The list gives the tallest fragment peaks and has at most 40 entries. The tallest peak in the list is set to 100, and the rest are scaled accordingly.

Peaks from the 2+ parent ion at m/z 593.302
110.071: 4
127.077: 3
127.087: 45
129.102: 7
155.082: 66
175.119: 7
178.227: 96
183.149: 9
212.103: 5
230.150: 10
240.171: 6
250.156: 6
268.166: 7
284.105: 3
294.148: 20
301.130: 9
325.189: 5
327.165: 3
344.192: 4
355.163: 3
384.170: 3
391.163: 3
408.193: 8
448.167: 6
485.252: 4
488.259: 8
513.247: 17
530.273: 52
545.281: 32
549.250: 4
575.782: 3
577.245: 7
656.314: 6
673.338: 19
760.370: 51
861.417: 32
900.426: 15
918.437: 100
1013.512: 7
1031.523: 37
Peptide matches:
#1 GPLGTSQGGANAR (firm)
Share of listed intensity explained: 61% | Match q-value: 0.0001 | Neutral mass: 1184.589 Da
Marked peaks: a2 (127.087), b2 (155.082), y1 (175.119), a3 (240.171), b3-H2O (250.156), b3 (268.166), b4 (325.189), y5 (488.259), y6 (545.281), y7-NH3 (656.314), y7 (673.338), y8 (760.370), y9 (861.417), y10-H2O (900.426), y10 (918.437), y11-H2O (1013.512), y11 (1031.523)

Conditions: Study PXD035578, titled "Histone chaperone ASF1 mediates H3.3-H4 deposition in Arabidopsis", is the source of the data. This one is from Arabidopsis thaliana. The study asks whether the Arabidopsis histone chaperone ASF1 works with the HIRA (H3.3) or CAF-1 (H3.1) deposition pathway. Immunoprecipitation-mass spectrometry of tagged ASF1A and ASF1B from inflorescences identified interacting proteins, alongside genetic, chromatin and transcriptomic analyses of asf1 mutants. Proteins were cut into peptides with trypsin. Note that fragmentation was by HCD.